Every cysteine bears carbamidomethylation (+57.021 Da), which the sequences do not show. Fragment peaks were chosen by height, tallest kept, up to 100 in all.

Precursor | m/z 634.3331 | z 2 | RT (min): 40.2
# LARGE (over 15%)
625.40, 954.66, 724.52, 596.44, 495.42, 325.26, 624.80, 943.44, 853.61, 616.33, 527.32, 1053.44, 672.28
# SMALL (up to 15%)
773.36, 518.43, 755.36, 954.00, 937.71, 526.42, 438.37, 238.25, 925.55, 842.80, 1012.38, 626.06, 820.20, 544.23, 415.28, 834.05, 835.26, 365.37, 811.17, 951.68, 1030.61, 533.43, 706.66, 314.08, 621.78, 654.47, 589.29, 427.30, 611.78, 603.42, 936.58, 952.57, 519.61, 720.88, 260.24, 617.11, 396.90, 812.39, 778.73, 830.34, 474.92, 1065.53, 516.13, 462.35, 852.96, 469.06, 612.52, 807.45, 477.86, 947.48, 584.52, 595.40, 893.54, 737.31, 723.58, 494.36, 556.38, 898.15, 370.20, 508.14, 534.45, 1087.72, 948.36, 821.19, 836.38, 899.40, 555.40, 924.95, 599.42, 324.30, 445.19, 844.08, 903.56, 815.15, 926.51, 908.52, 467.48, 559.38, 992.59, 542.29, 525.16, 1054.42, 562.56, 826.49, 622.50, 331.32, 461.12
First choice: VDVTEQTGLSGR[+6.0201]
Probability: 0.99
Alternatives: none found
Chemical formula: C45[13C]6H88N16O21; Calculated mass: 1266.6511 Da; Precursor error: +0.4 ppm; Cleavages seen: 10 of 11; From protein: Thioredoxin-related transmembrane protein 1 (Tmx1, Q8VBT0); Location: 83-94
Fragment matches:
  238.25 y2
  325.26 y3
  415.28 b4
  438.37 y4
  495.42 y5
  518.43 y10-18^2
  526.42 b5-18
  527.32 y10^2 or b5-17
  544.23 b5
  596.44 y6
  625.40 precursor-18^2
  654.47 b6-18
  672.28 b6
  724.52 y7
  755.36 b7-18
  773.36 b7
  830.34 b8
  853.61 y8
  925.55 b9-18
  936.58 y9-18
  943.44 b9
  954.66 y9
  1030.61 b10
  1053.44 y10
  1054.42 y10 M+1
  1087.72 b11

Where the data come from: The sample analysed here came from Mus musculus. Sample details: strain: TtT/GF; material: cultured cells; silac mix: vehicle (light) and SB431542 TGFβ receptor I inhibitor (heavy); fraction: fraction 3. The digesting enzyme was trypsin. Measured on LTQ Orbitrap. Low-resolution MS/MS; allow 0.5 m/z on fragment masses.